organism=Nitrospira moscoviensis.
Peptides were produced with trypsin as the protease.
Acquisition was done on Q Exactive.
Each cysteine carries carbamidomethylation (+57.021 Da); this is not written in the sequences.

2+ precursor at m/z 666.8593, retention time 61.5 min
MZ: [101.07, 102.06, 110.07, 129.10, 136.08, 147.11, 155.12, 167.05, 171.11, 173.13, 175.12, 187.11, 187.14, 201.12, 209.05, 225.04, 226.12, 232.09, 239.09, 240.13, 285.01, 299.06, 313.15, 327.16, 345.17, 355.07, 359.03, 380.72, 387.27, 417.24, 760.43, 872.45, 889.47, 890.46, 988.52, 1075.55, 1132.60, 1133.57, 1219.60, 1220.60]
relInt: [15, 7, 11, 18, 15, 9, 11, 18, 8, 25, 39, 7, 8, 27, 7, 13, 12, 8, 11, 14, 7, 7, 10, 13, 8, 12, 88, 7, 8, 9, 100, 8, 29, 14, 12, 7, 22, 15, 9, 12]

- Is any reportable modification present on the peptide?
  No modifications to list.

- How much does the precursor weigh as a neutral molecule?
  1331.704 Da, the result of (m/z minus 1.00728) times 2.

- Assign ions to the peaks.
  102.06 imm. E, 173.13 a2, 175.12 y1, 187.11 SV internal, 201.12 b2, 232.09 SGS internal, 240.13 b3-H2O, 327.16 b4-H2O, 345.17 b4, 380.72 y6++, 417.24 y3, 760.43 y6, 872.45 y7-NH3, 889.47 y7, 1132.60 y10

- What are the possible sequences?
  LSGSVEPVFLER
Confidence in the match: 99%

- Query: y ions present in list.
  y1, y3, y6, y7 and y10.